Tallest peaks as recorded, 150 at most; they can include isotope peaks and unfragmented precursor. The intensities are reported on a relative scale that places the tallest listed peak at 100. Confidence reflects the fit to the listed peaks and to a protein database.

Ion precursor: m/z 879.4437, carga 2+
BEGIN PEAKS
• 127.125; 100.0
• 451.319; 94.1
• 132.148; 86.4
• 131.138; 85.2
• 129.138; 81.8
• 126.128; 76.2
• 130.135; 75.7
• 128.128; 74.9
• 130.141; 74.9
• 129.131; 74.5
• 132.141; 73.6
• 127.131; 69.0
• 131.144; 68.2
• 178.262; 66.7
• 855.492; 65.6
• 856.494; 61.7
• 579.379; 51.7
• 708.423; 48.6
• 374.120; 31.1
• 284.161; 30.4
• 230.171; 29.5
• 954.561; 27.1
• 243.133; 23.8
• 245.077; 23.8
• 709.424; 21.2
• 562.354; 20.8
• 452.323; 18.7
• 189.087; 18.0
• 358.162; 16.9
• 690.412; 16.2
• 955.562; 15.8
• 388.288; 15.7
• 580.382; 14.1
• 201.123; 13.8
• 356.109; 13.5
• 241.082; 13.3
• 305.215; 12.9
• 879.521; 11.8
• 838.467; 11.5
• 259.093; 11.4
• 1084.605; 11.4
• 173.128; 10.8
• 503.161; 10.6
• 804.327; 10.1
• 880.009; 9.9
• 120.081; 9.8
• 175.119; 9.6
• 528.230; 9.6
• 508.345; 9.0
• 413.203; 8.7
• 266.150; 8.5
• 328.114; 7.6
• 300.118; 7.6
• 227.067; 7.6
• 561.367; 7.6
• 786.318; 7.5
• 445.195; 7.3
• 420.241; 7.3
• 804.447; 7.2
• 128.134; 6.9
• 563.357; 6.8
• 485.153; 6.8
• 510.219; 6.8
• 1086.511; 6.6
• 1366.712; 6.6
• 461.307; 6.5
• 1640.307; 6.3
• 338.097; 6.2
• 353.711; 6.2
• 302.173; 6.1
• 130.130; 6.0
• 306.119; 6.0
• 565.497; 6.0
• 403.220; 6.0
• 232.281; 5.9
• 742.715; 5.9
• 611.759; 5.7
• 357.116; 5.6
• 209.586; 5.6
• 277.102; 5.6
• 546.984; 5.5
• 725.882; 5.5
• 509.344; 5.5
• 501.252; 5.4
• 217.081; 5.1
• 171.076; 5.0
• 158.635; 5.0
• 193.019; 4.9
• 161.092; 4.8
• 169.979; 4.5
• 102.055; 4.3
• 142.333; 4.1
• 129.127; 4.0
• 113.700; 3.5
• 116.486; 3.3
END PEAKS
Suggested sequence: TSLEDEEVFEQK(tmtpro)
P(correct): 0.99
Other contenders: none
PTMs: a TMTpro tag on K12
Formula: C70[13C]7H121N15[15N]2O29
Theoretical neutral mass: 1756.8692 Da
Error: +2.1 ppm
Bond coverage: 7 of 11
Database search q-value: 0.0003
Protein match: Mitochondrial tRNA-specific 2-thiouridylase 1 (Trmu, Q9DAT5)
Organism: Mus musculus
Order taken from the database: T1-S2, E4-E7
Ions assigned: y(1) (451.319); y(2) (579.379); y(3) (708.423); y(4) (855.492); y(5) (954.561); b(2) (189.087); b(3) (302.173); b(7) (804.327); y(2)-H2O (561.367); y(2)-NH3 (562.354); y(3)-H2O (690.412); y(4)-NH3 (838.467); b(2)-H2O (171.076); b(3)-H2O (284.161); b(4)-H2O (413.203); b(5)-H2O (528.230); b(7)-H2O (786.318); a(2) (161.092); internal SL-CO (173.128); internal SL (201.123); internal ED-CO (217.081); internal ED-H2O (227.067); internal EE-H2O (241.082); internal LE (243.133); internal ED (245.077); internal EE (259.093); internal EDE-H2O (356.109); internal LED (358.162); internal EDE (374.120); internal SLED (445.195); internal EDEE (503.161); immonium E (102.055); immonium F (120.081); cleaved tag (305.215); tag reporter (126.128); tag reporter (127.125); tag reporter (127.131); tag reporter (128.128); tag reporter (128.134); tag reporter (129.127); tag reporter (129.131); tag reporter (129.138); tag reporter (130.130); tag reporter (130.135); tag reporter (130.141); tag reporter (131.138); tag reporter (131.144); tag reporter (132.141); tag reporter (132.148); y(1) isotope (452.323); y(2)-NH3 isotope (563.357); y(2) isotope (580.382); y(3) isotope (709.424); y(4) isotope (856.494); y(5) isotope (955.562)

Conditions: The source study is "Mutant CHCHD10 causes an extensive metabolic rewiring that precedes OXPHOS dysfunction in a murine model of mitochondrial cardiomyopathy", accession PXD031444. The sample was taken from Mus musculus. Conditions of this sample: material: heart. The proteins were cleaved with trypsin. These are HCD spectra acquired on Orbitrap Fusion Lumos.